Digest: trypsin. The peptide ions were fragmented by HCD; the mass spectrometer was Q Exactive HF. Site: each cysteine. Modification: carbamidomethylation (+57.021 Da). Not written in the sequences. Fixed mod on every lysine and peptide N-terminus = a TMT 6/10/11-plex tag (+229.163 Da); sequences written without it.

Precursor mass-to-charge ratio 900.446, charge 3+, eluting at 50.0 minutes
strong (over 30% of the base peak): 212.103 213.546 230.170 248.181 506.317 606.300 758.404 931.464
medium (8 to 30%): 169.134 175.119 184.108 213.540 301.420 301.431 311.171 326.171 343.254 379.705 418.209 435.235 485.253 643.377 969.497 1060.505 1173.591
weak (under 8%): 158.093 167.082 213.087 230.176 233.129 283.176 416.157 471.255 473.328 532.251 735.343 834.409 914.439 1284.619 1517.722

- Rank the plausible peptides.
  LYHDPNVNGGTELEPVEGNPYR [99%]

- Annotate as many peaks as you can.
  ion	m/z
y1-NH3	158.093
y1	175.119
PN-CO internal	184.108
PN internal	212.103
DP internal	213.087
cleaved tag	230.170
PNV internal	311.171
EPV internal	326.171
b1	343.254
b4 2+	379.705
YHD internal	416.157
y3-NH3	418.209
y3	435.235
b6 2+	485.253
b2	506.317
y4-NH3	532.251
y5	606.300
b3	643.377
y6	735.343
b4	758.404
y7	834.409
y8-NH3	914.439
y8	931.464
b6	969.497
y9	1060.505
y10	1173.591
y11-H2O	1284.619
y14	1517.722

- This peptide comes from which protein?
  Nuclear pore complex protein Nup107 (Nup107, Q8BH74), residues 384 to 405.